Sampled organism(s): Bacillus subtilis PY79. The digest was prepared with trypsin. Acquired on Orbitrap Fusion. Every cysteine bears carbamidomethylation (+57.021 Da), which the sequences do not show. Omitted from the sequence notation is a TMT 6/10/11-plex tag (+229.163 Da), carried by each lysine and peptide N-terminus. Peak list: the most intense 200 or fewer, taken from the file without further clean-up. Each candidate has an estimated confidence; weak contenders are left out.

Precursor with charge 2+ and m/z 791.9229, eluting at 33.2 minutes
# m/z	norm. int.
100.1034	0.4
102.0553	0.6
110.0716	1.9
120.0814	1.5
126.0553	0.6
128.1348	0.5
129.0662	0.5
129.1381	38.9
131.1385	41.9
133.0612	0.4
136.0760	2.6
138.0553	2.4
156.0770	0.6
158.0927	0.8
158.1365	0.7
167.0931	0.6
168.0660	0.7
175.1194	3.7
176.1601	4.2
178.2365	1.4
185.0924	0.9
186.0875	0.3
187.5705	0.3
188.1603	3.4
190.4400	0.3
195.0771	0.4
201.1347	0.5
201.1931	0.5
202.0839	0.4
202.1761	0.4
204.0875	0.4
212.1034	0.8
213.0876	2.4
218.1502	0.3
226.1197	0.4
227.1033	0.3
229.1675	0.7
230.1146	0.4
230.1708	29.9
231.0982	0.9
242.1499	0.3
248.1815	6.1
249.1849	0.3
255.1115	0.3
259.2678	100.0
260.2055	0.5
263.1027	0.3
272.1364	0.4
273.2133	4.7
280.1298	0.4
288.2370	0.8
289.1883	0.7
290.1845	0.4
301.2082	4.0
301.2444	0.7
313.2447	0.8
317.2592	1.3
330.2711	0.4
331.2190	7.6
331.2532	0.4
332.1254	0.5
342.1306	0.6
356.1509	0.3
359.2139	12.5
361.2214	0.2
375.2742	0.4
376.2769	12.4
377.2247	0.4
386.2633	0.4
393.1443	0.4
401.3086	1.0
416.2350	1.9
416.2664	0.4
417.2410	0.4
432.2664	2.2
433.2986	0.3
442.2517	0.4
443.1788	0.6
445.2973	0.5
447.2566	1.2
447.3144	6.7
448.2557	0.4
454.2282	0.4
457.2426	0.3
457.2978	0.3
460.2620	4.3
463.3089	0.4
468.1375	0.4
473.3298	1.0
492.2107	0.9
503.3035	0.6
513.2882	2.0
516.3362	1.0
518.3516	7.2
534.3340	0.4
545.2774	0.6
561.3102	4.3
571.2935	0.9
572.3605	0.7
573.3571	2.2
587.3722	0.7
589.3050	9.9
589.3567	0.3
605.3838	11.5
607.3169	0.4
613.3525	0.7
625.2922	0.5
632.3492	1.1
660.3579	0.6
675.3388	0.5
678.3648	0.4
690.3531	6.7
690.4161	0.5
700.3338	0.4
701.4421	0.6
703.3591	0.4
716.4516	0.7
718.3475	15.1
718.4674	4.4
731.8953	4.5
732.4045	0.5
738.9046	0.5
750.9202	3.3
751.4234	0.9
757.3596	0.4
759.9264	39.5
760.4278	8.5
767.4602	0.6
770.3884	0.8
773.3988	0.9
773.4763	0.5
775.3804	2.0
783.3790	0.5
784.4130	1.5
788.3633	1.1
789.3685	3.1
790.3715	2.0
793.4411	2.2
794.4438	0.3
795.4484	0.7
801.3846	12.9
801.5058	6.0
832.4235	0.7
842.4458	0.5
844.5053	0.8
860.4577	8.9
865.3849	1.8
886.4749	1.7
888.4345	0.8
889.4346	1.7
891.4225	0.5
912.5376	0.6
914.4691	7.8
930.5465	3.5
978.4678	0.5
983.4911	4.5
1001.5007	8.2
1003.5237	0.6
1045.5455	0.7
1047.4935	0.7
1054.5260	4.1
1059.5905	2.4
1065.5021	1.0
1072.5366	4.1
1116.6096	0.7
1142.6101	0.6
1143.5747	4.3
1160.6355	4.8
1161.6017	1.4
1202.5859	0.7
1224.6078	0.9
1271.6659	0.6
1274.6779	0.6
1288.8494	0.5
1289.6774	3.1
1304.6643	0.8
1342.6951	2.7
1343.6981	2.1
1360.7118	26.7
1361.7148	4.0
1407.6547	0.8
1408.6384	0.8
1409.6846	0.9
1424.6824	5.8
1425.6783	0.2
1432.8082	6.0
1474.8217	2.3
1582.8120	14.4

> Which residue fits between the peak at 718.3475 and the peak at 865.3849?
Measured gap 147.0374 versus residue mass 147.0354: a match to methionine (M) with oxidation.

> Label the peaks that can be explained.
E immonium at 102.06, reporter at 128.13, reporter at 129.14, reporter at 131.14, internal SAA-H2O at 212.10, internal SAA at 230.11, intact tag at 230.17, a1 at 331.22, b1 at 359.21, y1 at 376.28, a2 at 432.27, b2-H2O at 442.25, y2 at 447.31, b2 at 460.26, y3 at 518.35, a3 at 561.31, b3-H2O at 571.29, y4-H2O at 587.37, b3 at 589.31, y4 at 605.38, a4 at 690.35, b4-H2O at 700.33, y5-NH3 at 701.44, b4 at 718.35, y5 at 718.47, prec-CH4SO^2+ at 759.93, prec-CH4SO^2+ 13C at 760.43, b5-CH4SO at 801.38, y6-CH4SO at 801.51, b5 at 865.38, b6-CH4SO at 914.47, y7-CH4SO at 930.55, b6 at 978.47, b7-CH4SO at 1001.50, b7-H2O at 1047.49, y8-CH4SO at 1059.59, b7 at 1065.50, b8-CH4SO at 1072.54, b9-CH4SO at 1143.57, y9-CH4SO at 1160.64

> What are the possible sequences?
ETEEM[Oxidation]ISAAK 99%

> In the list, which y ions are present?
y1, y2, y3, y4 and y5.

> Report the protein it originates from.
scyllo-inositol 2-dehydrogenase (NADP(+)) IolU (iolU, O05265), residues 102 to 111.